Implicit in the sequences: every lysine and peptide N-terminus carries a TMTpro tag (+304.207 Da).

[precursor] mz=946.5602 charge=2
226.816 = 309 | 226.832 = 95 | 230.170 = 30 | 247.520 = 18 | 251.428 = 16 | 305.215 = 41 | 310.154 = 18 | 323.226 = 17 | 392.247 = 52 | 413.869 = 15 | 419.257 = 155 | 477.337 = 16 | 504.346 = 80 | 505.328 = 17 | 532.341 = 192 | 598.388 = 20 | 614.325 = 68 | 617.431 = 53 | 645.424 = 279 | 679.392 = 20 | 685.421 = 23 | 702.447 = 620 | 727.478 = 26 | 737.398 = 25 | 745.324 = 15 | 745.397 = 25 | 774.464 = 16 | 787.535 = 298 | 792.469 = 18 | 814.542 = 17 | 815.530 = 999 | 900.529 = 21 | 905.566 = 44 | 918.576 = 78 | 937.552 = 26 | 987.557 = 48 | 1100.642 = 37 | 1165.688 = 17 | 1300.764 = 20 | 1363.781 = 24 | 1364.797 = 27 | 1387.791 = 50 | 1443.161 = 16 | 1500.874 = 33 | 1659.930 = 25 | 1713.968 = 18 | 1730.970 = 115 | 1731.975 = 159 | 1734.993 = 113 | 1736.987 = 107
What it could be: {"SISSLLSQNVSLLAR": "90%"}
Calculated mass: 1891.1063 Da
Cleavages seen: 7 of 14
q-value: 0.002
Species: Bdellovibrio bacteriovorus
Neutral mass: 1891.106 Da
Order taken from the database: Q8-R15
Matched peaks:
mz,ion
305.215,tag ion
392.247,b1
477.337,a2
505.328,b2
679.392,b4
774.464,b5-H2O
792.469,b5
900.529,y8
905.566,b6
937.552,p-H2O++
987.557,y9
1100.642,y10
1300.764,y12
1387.791,y13
1500.874,y14

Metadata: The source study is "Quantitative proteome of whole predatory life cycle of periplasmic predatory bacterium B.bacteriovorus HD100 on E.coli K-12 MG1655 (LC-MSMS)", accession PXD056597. The sample material stems from Bdellovibrio bacteriovorus HD100. Digestion enzyme: trypsin. MS instrument: Orbitrap Fusion Lumos.